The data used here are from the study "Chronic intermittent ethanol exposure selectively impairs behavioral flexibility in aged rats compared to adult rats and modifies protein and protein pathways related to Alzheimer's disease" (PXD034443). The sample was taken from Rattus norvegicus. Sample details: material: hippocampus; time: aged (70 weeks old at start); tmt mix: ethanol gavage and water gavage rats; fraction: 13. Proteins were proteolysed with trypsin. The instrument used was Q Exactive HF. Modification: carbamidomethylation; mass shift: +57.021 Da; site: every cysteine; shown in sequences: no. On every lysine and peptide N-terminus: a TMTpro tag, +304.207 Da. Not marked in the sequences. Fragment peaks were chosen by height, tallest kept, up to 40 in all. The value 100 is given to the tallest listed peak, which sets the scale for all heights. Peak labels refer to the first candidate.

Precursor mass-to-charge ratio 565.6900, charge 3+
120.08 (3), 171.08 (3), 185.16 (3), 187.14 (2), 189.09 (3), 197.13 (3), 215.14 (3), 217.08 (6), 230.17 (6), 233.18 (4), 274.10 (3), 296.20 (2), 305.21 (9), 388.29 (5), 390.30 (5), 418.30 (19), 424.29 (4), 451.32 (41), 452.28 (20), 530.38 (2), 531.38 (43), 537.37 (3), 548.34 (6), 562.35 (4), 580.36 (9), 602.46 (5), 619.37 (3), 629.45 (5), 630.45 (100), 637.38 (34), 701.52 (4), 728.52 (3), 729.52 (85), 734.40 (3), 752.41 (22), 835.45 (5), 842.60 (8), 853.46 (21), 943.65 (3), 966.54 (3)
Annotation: 451.32: y1 +K, 580.36: y2 +E, 637.38: y3 +G, 752.41: y4 +D, 853.46: y5 +T, 966.54: y6 +I, 418.30: b1 +I, 531.38: b2 +L, 630.45: b3 +V, 729.52: b4 +V, 842.60: b5 +I, 943.65: b6 +T, 562.35: y2-H2O, 619.37: y3-H2O, 734.40: y4-H2O, 835.45: y5-H2O, 390.30: a1, 602.46: a3, 701.52: a4, 187.14: internal IT-CO, 189.09: internal TD-CO, 197.13: internal IT-H2O, 215.14: internal IT, 217.08: internal TD, 274.10: internal TDG, 305.21: tag ion
Assignment: ILVVITDGEK
Conf.: 0.99
Modified residues: only the fixed ones; Formula: C65[13C]14H137N13[15N]4O22; Share of listed intensity explained: 86%; Bonds covered: 9 of 9; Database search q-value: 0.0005